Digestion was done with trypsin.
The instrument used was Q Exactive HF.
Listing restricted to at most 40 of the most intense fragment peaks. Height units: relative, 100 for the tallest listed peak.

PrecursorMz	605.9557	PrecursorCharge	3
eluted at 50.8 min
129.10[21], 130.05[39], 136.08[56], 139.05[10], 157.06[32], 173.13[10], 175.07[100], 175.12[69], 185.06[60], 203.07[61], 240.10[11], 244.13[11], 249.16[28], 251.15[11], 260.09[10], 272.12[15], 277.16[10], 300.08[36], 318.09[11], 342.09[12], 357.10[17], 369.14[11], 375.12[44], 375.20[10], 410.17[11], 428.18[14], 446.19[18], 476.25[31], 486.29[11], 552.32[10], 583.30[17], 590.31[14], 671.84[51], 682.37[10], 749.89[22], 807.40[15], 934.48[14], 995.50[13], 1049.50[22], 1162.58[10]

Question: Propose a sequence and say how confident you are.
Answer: DSDGVYLDGGREYTLR (0.99)

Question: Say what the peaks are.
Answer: 175.07 (a2) | 175.12 (y1) | 203.07 (b2) | 185.06 (b2-H2O) | 136.08 (imm(Y)) | 671.84 (y11^2) | 375.12 (b4) | 300.08 (b3-H2O) | 476.25 (y8^2) | 249.16 (YL-CO internal) | 749.89 (y13^2) | 1049.50 (y9-NH3) | 357.10 (b4-H2O) | 272.12 (DGV internal) | 807.40 (y14^2) | 934.48 (y8-NH3) | 590.31 (y10^2) | 318.09 (b3) | 552.32 (y4) | 260.09 (SDG internal) | 1162.58 (y10-NH3) | 277.16 (YL internal)

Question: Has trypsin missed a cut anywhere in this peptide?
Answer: Missed cleavages: 1; C-terminal to R11.

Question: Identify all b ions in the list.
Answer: b2, b3 and b4.

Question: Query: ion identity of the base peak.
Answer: Peak at m/z 175.07, assigned a2: the first 2 residues (DS), charge 1+, minus CO.

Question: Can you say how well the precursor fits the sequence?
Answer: The calculated m/z comes out at 605.9551, for an error of +1.0 ppm.